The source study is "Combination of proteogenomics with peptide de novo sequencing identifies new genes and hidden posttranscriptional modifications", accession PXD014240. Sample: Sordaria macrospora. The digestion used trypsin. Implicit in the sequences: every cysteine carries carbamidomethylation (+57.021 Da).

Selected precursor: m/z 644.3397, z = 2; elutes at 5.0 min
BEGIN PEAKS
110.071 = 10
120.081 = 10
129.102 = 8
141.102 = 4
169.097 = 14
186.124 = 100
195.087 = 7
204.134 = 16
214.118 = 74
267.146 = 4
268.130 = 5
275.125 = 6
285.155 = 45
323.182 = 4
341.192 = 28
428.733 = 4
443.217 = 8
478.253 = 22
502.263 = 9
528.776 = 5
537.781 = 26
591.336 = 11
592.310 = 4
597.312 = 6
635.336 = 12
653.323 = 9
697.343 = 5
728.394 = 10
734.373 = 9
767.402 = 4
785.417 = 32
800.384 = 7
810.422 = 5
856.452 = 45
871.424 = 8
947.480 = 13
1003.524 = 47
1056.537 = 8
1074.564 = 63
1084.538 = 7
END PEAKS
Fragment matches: 204.134 -> y2 +GK, 341.192 -> y3 +H, 478.253 -> y4 +H, 591.336 -> y5 +L, 728.394 -> y6 +H, 785.417 -> y7 +G, 856.452 -> y8 +A, 428.733 -> y8++, 1003.524 -> y9 +F, 502.263 -> y9++, 1074.564 -> y10 +A, 537.781 -> y10++, 214.118 -> b2 +NV, 285.155 -> b3 +A, 697.343 -> b7, 810.422 -> b8 +L, 947.480 -> b9 +H, 1084.538 -> b10 +H, 129.102 -> y1-H2O, 323.182 -> y3-H2O, 267.146 -> b3-H2O, 268.130 -> b3-NH3, 186.124 -> a2, 635.336 -> precursor-H2O++, 195.087 -> internal GH, 275.125 -> internal HH, 110.071 -> H immonium, 120.081 -> F immonium
Candidates:
1) NVAFAGHLHHGK, very strong, 99%
Molecular formula: C58H86N20O14; Precursor mass error: +1.2 ppm; Backbone bonds with an ion: 9 of 11; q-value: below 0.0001; Source protein: Tr-type G domain-containing protein (SMACR_05788, A0A8S8ZHF0); Protein positions: 135-146; Taxon: Sordaria macrospora; Stretches of unproven order: N1-V2, G11-K12